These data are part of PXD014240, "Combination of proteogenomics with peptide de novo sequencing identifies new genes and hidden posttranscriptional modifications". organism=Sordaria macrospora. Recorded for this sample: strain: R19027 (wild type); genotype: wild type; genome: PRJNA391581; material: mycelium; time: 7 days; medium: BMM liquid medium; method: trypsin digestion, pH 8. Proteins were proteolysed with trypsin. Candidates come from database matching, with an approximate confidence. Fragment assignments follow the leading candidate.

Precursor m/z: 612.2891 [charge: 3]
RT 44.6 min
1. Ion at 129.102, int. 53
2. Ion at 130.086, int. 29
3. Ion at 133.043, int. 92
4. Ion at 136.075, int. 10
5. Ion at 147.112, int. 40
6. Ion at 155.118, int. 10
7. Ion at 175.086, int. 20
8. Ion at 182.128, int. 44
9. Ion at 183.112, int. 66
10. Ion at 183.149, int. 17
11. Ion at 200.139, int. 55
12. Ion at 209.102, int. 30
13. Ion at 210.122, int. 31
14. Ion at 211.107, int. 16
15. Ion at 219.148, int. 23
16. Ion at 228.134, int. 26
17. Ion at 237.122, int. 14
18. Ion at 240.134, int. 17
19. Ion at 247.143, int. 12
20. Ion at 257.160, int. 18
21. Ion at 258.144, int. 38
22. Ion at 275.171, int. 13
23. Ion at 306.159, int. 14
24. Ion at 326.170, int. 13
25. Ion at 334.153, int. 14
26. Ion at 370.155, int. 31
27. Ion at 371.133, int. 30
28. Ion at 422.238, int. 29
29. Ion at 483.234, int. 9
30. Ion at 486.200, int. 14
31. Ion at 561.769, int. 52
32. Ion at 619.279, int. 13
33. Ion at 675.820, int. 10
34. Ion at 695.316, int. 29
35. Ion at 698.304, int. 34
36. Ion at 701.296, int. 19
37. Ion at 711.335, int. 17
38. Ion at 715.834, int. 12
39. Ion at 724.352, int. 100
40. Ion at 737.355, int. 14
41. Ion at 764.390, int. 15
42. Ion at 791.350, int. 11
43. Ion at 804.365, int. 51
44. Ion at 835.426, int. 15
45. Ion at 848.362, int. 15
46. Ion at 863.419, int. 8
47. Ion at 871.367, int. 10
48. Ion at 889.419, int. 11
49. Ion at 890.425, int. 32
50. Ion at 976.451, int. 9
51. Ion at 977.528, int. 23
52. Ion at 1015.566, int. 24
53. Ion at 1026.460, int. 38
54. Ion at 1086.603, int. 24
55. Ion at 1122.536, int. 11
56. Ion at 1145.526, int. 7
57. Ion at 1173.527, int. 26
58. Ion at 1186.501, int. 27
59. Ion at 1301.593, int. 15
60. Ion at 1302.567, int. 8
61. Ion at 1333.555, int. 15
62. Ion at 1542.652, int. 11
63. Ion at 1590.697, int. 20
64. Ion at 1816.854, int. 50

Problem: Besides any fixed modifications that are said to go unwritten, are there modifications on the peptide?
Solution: Yes, this peptide has carbamidomethylation on C3.

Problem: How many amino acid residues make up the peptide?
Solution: Length: 14 residues.

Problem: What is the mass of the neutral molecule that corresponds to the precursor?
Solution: It comes to 1833.845 Da, via (m/z − 1.00728) × 3.

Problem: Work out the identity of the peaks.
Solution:
y1+ 147.112
y2+ 275.171
y3+ 422.238
y5+ 737.355
y8+ 1122.536
y8++ 561.769
y9++ 619.279
y10++ 675.820
y11++ 724.352
y12++ 804.365
b2+ 228.134
y1-H2O+ 129.102
y1-NH3+ 130.086
y2-H2O+ 257.160
y2-NH3+ 258.144
y11-NH3++ 715.834
y12-NH3+ 1590.697
b2-H2O+ 210.122
b2-NH3+ 211.107
b3-H2O+ 370.155
b3-NH3+ 371.133
b6-H2O+ 695.316
b8-H2O++ 483.234
b11-H2O++ 698.304
a2+ 200.139
PLD internal 326.170
C[Carbamidomethyl]PLD internal 486.200
PLDNRD internal 711.335
C(cam) immonium 133.043

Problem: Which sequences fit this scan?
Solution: QVC[Carbamidomethyl]PLDNRDWEFQK [99%]
Probably co-isolated: HADILVDALEK, 2+, precursor 612.33. Ions: b2+ 209.102, b7+ 764.390, b8+ 835.426, y9+ 1015.566, y10+ 1086.603